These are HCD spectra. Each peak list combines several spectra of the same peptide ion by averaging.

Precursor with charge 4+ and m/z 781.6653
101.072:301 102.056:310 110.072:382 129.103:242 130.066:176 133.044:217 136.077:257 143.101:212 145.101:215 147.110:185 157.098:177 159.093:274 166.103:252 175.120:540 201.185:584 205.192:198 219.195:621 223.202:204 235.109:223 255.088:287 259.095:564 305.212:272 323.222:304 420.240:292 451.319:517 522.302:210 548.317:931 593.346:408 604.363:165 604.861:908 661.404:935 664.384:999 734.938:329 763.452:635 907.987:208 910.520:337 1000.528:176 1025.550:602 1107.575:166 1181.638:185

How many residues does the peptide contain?
Residues: 22.

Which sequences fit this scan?
[+304.2054]-DK[+304.2054]QDLIFGC[+57.0215]EQGVDFVAASFIR, probability 0.99

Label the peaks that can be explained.
664.384: y6, 661.404: b6^2, 548.317: b4^2, 604.861: b5^2, 763.452: y7, 1025.550: y9, 175.120: y1, 593.346: y5, 910.520: y8, 734.938: b7^2, 102.056: imm(E), 101.072: imm(Q), 420.240: b1, 305.212: tag ion, 129.103: int(GV-CO), 235.109: int(SF), 133.044: imm(C(cam)), 522.302: y4, 907.987: b10^2, 1181.638: y11, 157.098: int(GV), 1000.528: b12^2, 1107.575: b14^2